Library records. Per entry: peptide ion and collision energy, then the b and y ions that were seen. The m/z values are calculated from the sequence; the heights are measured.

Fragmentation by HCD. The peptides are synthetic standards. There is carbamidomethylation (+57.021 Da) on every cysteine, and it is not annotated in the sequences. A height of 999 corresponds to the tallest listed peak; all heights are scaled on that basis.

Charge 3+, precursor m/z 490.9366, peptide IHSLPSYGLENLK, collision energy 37
147.113	245	y1
251.150	951	b2
260.197	251	y2
308.687	64	y5++
338.182	797	b3
374.240	438	y3
451.266	536	b4
503.282	538	y4
616.366	242	y5
635.351	210	b6
673.388	999	y6
836.451	166	y7
855.436	18	b8
923.483	60	y8

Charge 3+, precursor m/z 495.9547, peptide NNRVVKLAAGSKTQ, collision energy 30
147.076	247	y1
193.101	11	b3++
229.093	21	b2
242.635	30	b4++
248.124	160	y2
292.169	7	b5++
296.158	27	y6++
331.677	23	y7++
356.217	115	b6++
376.219	112	y3
385.194	120	b3
388.219	54	y8++
412.759	974	b7++
448.277	462	b8++
452.267	97	y9++
463.251	108	y4
483.796	101	b9++
484.263	256	b4
501.801	18	y10++
512.307	21	b10++
520.273	741	y5
555.823	35	b11++
583.331	951	b5
591.310	999	y6
619.870	207	b12++
662.347	984	y7
670.394	184	b13++
686.407	13	y13++
711.426	763	b6
775.431	200	y8
824.510	85	b7
895.547	11	b8
903.526	38	y9
1110.638	10	b11

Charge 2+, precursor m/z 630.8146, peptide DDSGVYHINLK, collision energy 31
147.113	339	y1
231.061	537	b2
260.197	245	y2
312.695	31	y5++
318.093	105	b3
374.240	421	y3
375.115	265	b4
394.227	157	y6++
443.761	79	y7++
472.272	204	y8++
474.183	174	b5
487.324	388	y4
501.220	17	b9++
515.788	744	y9++
557.762	14	b10++
573.301	221	y10++
624.383	563	y5
637.246	44	b6
774.305	176	b7
787.446	999	y6
886.515	140	y7
943.536	287	y8
1001.432	151	b9
1030.568	209	y9
1114.516	84	b10
1145.595	35	y10

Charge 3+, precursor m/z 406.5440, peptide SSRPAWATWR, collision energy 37
175.071	65	b2
175.119	953	y1
231.627	20	y3++
331.172	731	b3
361.198	500	y2
378.693	19	b7++
428.225	111	b4
444.230	80	y7++
462.246	999	y3
499.262	913	b5
522.280	16	y8++
533.283	992	y4
565.796	49	y9++
685.342	214	b6
719.362	113	y5
756.379	46	b7
790.399	41	y6
887.452	68	y7

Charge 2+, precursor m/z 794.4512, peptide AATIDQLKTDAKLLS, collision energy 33
106.050	10	y1
143.081	285	b2
219.134	169	y2
244.129	999	b3
332.218	33	y3
357.213	74	b4
460.313	90	y4
472.240	145	b5
531.350	82	y5
558.835	14	y10++
600.299	120	b6
616.348	31	y11++
628.846	47	b12++
646.377	23	y6
672.890	44	y12++
685.388	517	b13++
713.383	131	b7
723.414	40	y13++
741.930	135	b14++
747.425	63	y7
841.478	22	b8
875.520	137	y8
942.525	77	b9
988.604	62	y9
1057.552	210	b10
1116.662	38	y10
1128.589	231	b11
1231.689	122	y11
1256.684	104	b12
1344.773	22	y12
1369.769	33	b13
1445.821	13	y13

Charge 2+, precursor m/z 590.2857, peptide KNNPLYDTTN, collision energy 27
133.061	999	y1
234.108	658	y2
243.145	41	b2
284.166	13	b5++
335.156	140	y3
357.188	298	b3
365.698	17	b6++
423.211	18	b7++
450.183	211	y4
454.241	23	b4
473.735	86	b8++
524.259	29	b9++
567.325	445	b5
613.246	247	y5
726.330	22	y6
730.388	470	b6
823.383	188	y7
845.415	262	b7
937.426	20	y8
946.463	259	b8
1047.510	423	b9